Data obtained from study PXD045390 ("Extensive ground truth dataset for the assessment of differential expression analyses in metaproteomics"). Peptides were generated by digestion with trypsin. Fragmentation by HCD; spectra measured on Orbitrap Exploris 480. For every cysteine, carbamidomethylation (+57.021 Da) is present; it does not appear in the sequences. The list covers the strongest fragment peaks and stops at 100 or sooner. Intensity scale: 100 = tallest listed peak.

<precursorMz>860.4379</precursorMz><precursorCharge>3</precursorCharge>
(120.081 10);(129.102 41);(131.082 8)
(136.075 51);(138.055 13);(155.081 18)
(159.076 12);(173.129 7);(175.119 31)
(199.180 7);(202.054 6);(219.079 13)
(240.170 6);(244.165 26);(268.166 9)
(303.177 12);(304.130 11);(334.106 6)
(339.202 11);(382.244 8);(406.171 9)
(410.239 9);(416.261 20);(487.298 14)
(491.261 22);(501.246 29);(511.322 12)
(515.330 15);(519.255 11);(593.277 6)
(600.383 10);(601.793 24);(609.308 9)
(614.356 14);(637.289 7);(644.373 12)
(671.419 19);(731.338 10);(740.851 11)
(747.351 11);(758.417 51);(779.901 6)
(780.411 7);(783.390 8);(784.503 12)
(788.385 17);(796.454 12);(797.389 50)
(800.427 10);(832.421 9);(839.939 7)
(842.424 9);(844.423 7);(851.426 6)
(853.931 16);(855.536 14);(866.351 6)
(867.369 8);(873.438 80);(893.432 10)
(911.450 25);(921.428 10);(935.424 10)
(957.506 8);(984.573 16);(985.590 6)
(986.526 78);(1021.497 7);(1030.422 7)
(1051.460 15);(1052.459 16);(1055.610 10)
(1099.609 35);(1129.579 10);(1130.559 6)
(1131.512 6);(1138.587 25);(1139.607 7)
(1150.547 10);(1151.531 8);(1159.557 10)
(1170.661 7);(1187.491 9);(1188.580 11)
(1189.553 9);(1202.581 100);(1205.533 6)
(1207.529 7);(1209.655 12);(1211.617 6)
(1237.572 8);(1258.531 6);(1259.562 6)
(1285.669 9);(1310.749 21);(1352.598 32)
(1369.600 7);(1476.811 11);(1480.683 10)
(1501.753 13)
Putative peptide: ASYSDLIRDESDKLIDNEVIQR - 99%
Modifications: none
Elemental formula: C109H179N31O41
Theoretical neutral mass: 2578.2875 Da
Precursor error: +1.7 ppm
Precursor neutral mass: 2578.292 Da
Stretches of unproven order: A1-S2, S4-L6, I7-D9
Assigned peaks:
131.082: a2+
136.075: imm(Y)
159.076: b2+
175.119: y1+
303.177: y2+
304.130: b3-H2O+
416.261: y3+
515.330: y4+
614.356: y10++
637.289: b6+
644.373: y5+
740.851: b13++
758.417: y6+
779.901: y13++
788.385: b14-H2O++
797.389: b14++
853.931: b15++
873.438: y7+
911.450: b16++
986.526: y8+
1021.497: b9+
1099.609: y9+
1129.579: y19++
1130.559: b20-NH3++
1150.547: b10+
1237.572: b11+
1352.598: b12+
1480.683: b13+
Further peaks fit a co-eluting peptide: GSGFGIPGIQVDGM[Oxidation]DVR (2+), giving b5+ 406.171, b6+ 519.255, y8+ 935.424, y11+ 1202.581